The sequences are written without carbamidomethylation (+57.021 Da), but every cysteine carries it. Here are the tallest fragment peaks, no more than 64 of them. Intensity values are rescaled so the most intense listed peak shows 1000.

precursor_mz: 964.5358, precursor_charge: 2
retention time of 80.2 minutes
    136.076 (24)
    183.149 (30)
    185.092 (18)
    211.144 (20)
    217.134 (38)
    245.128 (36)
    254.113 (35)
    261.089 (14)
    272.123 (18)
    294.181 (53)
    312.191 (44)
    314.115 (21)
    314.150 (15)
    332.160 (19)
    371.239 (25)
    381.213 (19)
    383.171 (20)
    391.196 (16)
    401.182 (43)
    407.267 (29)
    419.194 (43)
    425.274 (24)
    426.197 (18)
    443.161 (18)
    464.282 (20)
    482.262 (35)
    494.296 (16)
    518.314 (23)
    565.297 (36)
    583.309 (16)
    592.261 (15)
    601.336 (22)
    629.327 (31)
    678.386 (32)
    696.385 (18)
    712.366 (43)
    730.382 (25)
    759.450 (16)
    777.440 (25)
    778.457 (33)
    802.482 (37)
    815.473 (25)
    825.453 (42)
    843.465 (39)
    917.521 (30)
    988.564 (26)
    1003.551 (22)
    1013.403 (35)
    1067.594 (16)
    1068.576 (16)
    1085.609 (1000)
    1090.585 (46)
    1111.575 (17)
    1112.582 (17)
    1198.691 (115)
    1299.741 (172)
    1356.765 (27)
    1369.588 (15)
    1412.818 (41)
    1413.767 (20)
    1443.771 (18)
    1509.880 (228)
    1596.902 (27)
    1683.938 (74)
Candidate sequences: {"FPSSPITIPAGTAGIFPVR": "high"}
Mods: none | Mass error: +0.2 ppm | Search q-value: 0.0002 | From protein: Beta-galactosidase (PBR_1041, D8DSW0) | Position in protein: 446-464 | Residues whose order the peaks leave open: F1-P2, A13-I15, P17-R19
Matched peaks: int(PI-CO) = 183.149 | int(PS) = 185.092 | int(PI) = 211.144 | a(2) = 217.134 | b(2) = 245.128 | int(PSS-H2O) = 254.113 | int(PSS) = 272.123 | int(PIT-H2O) = 294.181 | int(PIT) = 312.191 | b(3)-H2O = 314.150 | b(3) = 332.160 | y(3) = 371.239 | a(4) = 391.196 | b(4)-H2O = 401.182 | b(4) = 419.194 | int(PITI) = 425.274 | int(PSSPI) = 482.262 | y(4) = 518.314 | int(PSSPIT) = 583.309 | a(6) = 601.336 | b(6) = 629.327 | b(7)-H2O = 712.366 | b(7) = 730.382 | y(7) = 759.450 | b(8)-H2O = 825.453 | b(8) = 843.465 | y(9) = 917.521 | y(10) = 988.564 | y(11)-H2O = 1067.594 | b(11) = 1068.576 | y(11) = 1085.609 | y(12) = 1198.691 | y(13) = 1299.741 | y(14) = 1412.818 | y(15) = 1509.880 | y(16) = 1596.902 | y(17) = 1683.938

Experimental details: Taxon: Segatella baroniae B14. Prevotella bryantii B14 was grown anaerobically with or without monensin (ethanol vehicle control) and sampled over 72 h for label-free proteomics. The design compares monensin-treated and control cultures across time points, with triplicate cultures. Recorded for this sample: strain: B14; material: cells; medium: M2-B. Proteins were digested with trypsin. Peptides were fragmented with HCD and the spectra were recorded on Q Exactive HF.